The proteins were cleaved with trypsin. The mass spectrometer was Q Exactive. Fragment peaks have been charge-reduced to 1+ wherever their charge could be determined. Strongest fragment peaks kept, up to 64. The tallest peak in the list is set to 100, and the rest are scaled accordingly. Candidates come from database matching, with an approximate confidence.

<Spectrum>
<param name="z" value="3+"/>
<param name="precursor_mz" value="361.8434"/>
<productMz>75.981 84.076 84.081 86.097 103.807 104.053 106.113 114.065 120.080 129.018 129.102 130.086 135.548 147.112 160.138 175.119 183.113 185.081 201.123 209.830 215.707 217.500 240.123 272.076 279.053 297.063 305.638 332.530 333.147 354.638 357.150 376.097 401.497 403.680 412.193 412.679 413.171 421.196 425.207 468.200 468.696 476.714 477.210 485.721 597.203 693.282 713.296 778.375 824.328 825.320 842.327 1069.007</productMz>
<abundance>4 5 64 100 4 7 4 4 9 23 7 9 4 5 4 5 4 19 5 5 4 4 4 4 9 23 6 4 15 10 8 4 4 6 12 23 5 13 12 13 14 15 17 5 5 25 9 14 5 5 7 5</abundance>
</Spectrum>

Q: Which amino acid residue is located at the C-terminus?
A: Residue: arginine (R).

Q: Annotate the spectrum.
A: [(84.08, "imm. K-NH3"), (86.10, "imm. L/I"), (104.05, "imm. M"), (175.12, "y(1)"), (357.15, "y(5)++"), (412.19, "y(6)-H2O++"), (412.68, "y(6)-NH3++"), (421.20, "y(6)++"), (476.71, "y(7)-H2O++"), (477.21, "y(7)-NH3++"), (485.72, "y(7)++"), (713.30, "y(5)"), (778.38, "b(6)")]

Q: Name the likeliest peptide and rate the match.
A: IEKDYEMR 0.98

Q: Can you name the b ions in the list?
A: b6.

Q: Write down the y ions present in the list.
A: y1, y5, y6 and y7.

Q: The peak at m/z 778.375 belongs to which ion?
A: The peak at m/z 778.375 is assigned to b(6), which represents the first 6 residues (IEKDYE), charge 1+.

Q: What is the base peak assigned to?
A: m/z 86.097 represents imm. L/I, namely the immonium ion of leucine or isoleucine.